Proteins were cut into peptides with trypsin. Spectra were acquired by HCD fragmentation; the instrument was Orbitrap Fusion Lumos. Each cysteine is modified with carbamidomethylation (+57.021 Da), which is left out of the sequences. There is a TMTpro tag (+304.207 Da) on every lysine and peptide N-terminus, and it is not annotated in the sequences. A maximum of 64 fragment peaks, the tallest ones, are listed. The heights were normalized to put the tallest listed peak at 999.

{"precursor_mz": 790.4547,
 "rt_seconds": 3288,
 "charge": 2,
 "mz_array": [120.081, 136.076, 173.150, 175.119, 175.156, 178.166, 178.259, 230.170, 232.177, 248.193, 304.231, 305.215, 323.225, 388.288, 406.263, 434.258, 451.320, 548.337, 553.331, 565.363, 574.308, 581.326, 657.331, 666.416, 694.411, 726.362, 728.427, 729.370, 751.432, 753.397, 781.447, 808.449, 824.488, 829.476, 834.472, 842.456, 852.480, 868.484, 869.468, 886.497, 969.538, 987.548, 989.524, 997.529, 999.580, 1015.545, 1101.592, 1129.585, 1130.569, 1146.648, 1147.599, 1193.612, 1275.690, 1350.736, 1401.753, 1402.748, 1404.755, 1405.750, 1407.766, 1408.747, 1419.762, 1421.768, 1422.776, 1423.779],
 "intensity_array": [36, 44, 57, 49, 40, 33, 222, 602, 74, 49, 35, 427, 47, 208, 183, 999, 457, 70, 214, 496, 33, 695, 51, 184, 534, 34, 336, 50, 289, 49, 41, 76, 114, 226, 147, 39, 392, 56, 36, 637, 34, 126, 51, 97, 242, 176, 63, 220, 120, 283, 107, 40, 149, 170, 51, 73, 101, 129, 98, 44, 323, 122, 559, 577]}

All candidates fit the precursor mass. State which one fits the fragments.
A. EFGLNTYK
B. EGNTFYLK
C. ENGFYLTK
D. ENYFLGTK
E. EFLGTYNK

E - EFLGTYNK. b and y ions that find a matching peak: 8 for A, 4 for B, 4 for C, 4 for D and 14 for E.

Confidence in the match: 0.99
Peaks accounted for: 120.081 [imm(F)] | 136.076 [imm(Y)] | 305.215 [tag ion] | 406.263 [a(1)] | 434.258 [b(1)] | 451.320 [y(1)] | 548.337 [y(2)-NH3] | 553.331 [a(2)] | 565.363 [y(2)] | 581.326 [b(2)] | 666.416 [a(3)] | 694.411 [b(3)] | 728.427 [y(3)] | 751.432 [b(4)] | 781.447 [precursor-H2O++] | 824.488 [a(5)] | 829.476 [y(4)] | 834.472 [b(5)-H2O] | 852.480 [b(5)] | 868.484 [y(5)-H2O] | 869.468 [y(5)-NH3] | 886.497 [y(5)] | 987.548 [a(6)] | 997.529 [b(6)-H2O] | 999.580 [y(6)] | 1015.545 [b(6)] | 1101.592 [a(7)] | 1129.585 [b(7)] | 1146.648 [y(7)]